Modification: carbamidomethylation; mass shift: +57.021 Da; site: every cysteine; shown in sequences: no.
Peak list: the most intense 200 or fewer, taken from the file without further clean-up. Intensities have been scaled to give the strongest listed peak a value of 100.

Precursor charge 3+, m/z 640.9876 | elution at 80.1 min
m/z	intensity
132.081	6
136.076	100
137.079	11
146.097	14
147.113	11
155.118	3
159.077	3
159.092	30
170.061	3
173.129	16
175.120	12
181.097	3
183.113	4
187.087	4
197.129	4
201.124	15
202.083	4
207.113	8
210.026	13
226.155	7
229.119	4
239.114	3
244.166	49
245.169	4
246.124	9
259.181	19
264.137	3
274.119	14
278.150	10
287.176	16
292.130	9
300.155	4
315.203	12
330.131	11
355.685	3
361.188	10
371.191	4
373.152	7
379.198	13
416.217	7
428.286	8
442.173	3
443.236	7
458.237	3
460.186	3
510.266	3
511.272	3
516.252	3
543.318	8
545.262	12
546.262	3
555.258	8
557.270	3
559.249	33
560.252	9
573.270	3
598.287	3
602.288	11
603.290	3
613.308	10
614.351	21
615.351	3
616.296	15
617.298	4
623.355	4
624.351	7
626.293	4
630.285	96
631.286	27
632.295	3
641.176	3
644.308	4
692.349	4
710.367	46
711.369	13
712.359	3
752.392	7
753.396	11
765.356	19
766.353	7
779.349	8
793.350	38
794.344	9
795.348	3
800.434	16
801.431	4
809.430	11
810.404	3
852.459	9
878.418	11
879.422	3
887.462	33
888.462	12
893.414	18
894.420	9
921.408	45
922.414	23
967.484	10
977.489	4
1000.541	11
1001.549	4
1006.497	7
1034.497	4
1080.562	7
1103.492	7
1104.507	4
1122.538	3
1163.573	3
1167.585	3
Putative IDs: {"RDTGEAYQISWADLAPK": "99%"}
PTMs: none
Explained intensity: 64%
Bonds covered: 12 of 16
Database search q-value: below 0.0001
Measured neutral mass: 1919.941 Da
Order taken from the database: R1-E5
What each peak is: 147.113 = y1+, 244.166 = y2+, 315.203 = y3+, 428.286 = y4+, 543.318 = y5+, 614.351 = y6+, 800.434 = y7+, 887.462 = y8+, 1000.541 = y9+, 559.249 = b5+, 630.285 = b6+, 793.350 = b7+, 921.408 = b8+, 1034.497 = b9+, 226.155 = y2-H2O+, 602.288 = a6+, 765.356 = a7+, 893.414 = a8+, 1006.497 = a9+, 159.077 = internal-TG, 173.129 = internal-IS-CO, 183.113 = internal-IS-H2O, 201.124 = internal-IS, 229.119 = internal-DL, 246.124 = internal-SW-CO, 264.137 = internal-YQ-CO, 274.119 = internal-SW, 292.130 = internal-YQ, 300.155 = internal-ADL, 371.191 = internal-ADLA, 373.152 = internal-WAD, 458.237 = internal-ISWA, 460.186 = internal-SWAD, 136.076 = Y immonium, 159.092 = W immonium, 137.079 = Y immonium M+1, 245.169 = y2+ M+1, 560.252 = b5+ M+1, 603.290 = a6+ M+1, 615.351 = y6+ M+1, 631.286 = b6+ M+1, 632.295 = b6+ M+2, 766.353 = a7+ M+1, 801.431 = y7+ M+1, 888.462 = y8+ M+1, 894.420 = a8+ M+1, 922.414 = b8+ M+1, 1001.549 = y9+ M+1

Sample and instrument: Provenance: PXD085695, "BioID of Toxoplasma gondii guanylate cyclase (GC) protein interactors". The sample comes from Toxoplasma gondii RH. The study looks for proteins that interact with the Toxoplasma gondii guanylate cyclase (GC) complex using BioID proximity labeling. Tachyzoites expressing endogenously tagged GC-BirA-3HA and parental untagged tachyzoites were labeled with biotin, and biotinylated proteins were captured on streptavidin beads and identified by LC-MS/MS, with two biological replicates per line. The sample: strain: RH; material: tachyzoites (purified from human foreskin fibroblasts); treatment: biotin 160 µM; time: 18 h; medium: D10 medium on human foreskin fibroblasts; extract: streptavidin pull-down of biotinylated proteins, on-bead trypsin digest. Peptides were generated by digestion with trypsin. Instrument used: Q Exactive.